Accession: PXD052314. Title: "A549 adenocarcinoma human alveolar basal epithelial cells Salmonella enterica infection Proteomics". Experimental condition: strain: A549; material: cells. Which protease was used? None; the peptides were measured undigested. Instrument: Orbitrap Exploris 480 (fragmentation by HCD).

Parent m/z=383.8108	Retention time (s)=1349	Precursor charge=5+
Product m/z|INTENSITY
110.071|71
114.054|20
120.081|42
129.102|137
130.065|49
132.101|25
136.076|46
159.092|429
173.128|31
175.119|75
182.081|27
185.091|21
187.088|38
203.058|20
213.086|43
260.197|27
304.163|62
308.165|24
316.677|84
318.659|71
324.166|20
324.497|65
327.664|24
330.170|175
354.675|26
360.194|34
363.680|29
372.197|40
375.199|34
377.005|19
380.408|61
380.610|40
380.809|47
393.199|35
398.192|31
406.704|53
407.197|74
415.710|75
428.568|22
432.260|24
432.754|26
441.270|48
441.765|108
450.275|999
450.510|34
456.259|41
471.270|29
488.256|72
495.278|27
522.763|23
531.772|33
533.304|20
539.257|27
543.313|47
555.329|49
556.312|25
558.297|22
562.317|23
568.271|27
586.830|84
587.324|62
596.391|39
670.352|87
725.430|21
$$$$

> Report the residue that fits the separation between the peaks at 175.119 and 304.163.
Observed difference: 129.044. Matching residue: glutamate (E). Residue mass: 129.043.

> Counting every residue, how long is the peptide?
The peptide is 16 residues long.

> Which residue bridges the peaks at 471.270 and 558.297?
Here the gap is 87.027, a match for serine (S) with its residue mass of 87.032.

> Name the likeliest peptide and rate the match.
1. RKGESGQSWPRLTKER (0.99)

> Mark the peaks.
175.119 (y_1), 304.163 (y_2), 432.260 (y_3), 533.304 (y_4), 450.275 (y_7 2+), 543.313 (y_8 2+), 586.830 (y_9 2+), 471.270 (b_4), 558.297 (b_5), 308.165 (b_6 2+), 372.197 (b_7 2+), 415.710 (b_8 2+), 441.270 (y_7-H2O 2+), 441.765 (y_7-NH3 2+), 363.680 (b_7-NH3 2+), 406.704 (b_8-H2O 2+), 407.197 (b_8-NH3 2+), 380.408 (prec-NH3 5+), 596.391 (int PRLTK), 725.430 (int PRLTKE), 159.092 (W immonium), 380.610 (prec-NH3 5+ isotope), 380.809 (prec-NH3 5+ 2nd isotope)

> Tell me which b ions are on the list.
b4, b5, b6, b7 and b8.